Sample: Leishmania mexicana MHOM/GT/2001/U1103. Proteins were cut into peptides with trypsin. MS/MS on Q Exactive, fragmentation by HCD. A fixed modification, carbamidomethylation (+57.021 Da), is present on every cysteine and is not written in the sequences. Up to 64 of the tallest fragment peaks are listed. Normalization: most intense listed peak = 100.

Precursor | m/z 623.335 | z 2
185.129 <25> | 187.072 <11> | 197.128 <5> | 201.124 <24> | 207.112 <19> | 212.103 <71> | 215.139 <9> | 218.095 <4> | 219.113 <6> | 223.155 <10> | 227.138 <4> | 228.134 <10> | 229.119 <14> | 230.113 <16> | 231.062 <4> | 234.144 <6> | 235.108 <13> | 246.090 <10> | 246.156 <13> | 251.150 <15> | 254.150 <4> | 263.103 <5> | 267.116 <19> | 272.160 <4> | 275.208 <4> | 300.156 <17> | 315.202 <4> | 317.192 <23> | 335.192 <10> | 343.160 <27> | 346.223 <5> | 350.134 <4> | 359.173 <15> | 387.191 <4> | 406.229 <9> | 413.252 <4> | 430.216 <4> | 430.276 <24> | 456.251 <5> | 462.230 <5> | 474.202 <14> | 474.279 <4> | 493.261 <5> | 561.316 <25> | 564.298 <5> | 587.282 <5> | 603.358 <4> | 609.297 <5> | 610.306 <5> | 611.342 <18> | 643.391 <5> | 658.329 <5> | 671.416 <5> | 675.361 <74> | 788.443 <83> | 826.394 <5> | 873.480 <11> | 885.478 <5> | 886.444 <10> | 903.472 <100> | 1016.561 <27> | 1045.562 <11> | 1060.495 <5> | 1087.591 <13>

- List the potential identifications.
  ASALDINMIAAR - near certain, 99%

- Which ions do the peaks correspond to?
  185.129: internal AL, 201.124: internal LD-CO, 212.103: b3-H2O, 218.095: internal NM-CO, 228.134: internal IN, 229.119: internal LD, 230.113: b3, 246.090: internal NM, 246.156: y2, 254.150: internal SAL-H2O, 272.160: internal SAL, 300.156: internal ALD, 317.192: y3, 343.160: internal DIN, 359.173: internal INM, 413.252: y4-NH3, 430.276: y4, 474.202: internal DINM, 561.316: y5, 658.329: y6-NH3, 675.361: y6, 788.443: y7, 886.444: y8-NH3, 903.472: y8, 1016.561: y9, 1087.591: y10

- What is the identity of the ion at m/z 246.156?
  The peak at m/z 246.156 comes from y2, that is, the last 2 residues (AR), charge 1+.

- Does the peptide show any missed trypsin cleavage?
  No missed cleavages.

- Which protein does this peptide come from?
  Chaperonin TCP20 (LMXM_13_1660, E9APJ0), residues 17 to 28.